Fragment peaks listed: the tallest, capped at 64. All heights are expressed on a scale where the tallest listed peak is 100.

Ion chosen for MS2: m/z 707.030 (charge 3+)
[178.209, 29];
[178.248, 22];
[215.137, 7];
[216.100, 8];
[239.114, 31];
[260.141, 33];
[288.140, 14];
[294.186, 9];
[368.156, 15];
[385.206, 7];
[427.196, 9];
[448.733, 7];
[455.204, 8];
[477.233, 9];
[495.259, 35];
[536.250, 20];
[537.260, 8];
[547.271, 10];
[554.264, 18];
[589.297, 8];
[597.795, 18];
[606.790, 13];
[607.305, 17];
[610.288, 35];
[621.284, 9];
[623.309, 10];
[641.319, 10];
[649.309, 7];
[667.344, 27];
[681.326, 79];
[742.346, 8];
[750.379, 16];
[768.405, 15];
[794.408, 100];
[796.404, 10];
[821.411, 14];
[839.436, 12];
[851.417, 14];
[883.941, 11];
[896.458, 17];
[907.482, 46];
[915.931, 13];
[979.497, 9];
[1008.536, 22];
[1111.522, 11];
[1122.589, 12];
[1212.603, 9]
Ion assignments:
294.186  y2
495.259  y5
610.288  y6
681.326  y7
794.408  y8
907.482  y9
1008.536  y10
1122.589  y11
368.156  b3
554.264  b5
667.344  b6
768.405  b7
839.436  b8
896.458  b9
448.733  b9(2+)
1111.522  b11
1212.603  b12
606.790  b12(2+)
536.250  b5-18
750.379  b7-18
821.411  b8-18
979.497  b10-18
547.271  b11-18(2+)
597.795  b12-18(2+)
216.100  int TN
Call: SHE[Methyl]SVLTAGTNTLLADGGSFK
Confidence in the match: 0.45
Neutral mass: 2118.068 Da

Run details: Source species: Pyropia haitanensis. Proteolysis: trypsin. Instrument: Orbitrap Fusion Lumos, HCD.